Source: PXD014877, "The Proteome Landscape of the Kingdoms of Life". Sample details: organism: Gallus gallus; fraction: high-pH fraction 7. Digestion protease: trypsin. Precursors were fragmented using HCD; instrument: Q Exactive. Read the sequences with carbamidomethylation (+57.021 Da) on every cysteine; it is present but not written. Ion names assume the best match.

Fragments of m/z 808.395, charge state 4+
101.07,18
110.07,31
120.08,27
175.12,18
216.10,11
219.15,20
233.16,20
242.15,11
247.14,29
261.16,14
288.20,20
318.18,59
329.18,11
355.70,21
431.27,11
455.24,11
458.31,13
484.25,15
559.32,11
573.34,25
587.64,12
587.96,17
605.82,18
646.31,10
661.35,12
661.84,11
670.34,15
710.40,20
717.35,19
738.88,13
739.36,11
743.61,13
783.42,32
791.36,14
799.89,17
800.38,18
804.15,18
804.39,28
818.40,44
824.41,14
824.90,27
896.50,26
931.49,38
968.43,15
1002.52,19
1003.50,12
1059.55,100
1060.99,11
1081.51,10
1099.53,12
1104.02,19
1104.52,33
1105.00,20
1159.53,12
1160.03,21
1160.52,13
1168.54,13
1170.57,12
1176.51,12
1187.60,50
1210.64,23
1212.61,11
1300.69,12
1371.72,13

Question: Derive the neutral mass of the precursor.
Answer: 3229.551 Da = 4 × (m/z − 1.00728).

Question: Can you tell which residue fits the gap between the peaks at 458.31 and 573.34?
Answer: That is a gap of 115.03, so it matches aspartate (D) (residue mass 115.03).

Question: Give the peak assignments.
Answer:
175.12  y1 +R
458.31  y4 +VLA
573.34  y5 +D
710.40  y6 +H
355.70  y6²⁺
1210.64  y11
605.82  y11²⁺
824.41  y15²⁺
587.64  y16³⁺ +I
1104.02  y20²⁺
261.16  b2 +LF
318.18  b3 +G
455.24  b4 +H
670.34  b6 +SQ
783.42  b7 +L
896.50  b8 +I
1168.54  b21²⁺
661.35  y12-NH3²⁺
1159.53  b21-H2O²⁺
1160.03  b21-NH3²⁺
233.16  a2
804.15  prec-NH3⁴⁺
329.18  int. SQL
101.07  imm(Q)
110.07  imm(H)
120.08  imm(F)
804.39  prec-NH3⁴⁺ isotope
824.90  y15²⁺ isotope
1104.52  y20²⁺ isotope

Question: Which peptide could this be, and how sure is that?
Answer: LFGHSQLIQSDEDIGDHQPFANAHDVLAR - 0.99

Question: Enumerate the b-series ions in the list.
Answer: b2, b3, b4, b6, b7, b8 and b21.

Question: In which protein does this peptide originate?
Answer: Transmembrane protein 9B (TMEM9B, E1C0E5, Gallus gallus), residues 124 to 152.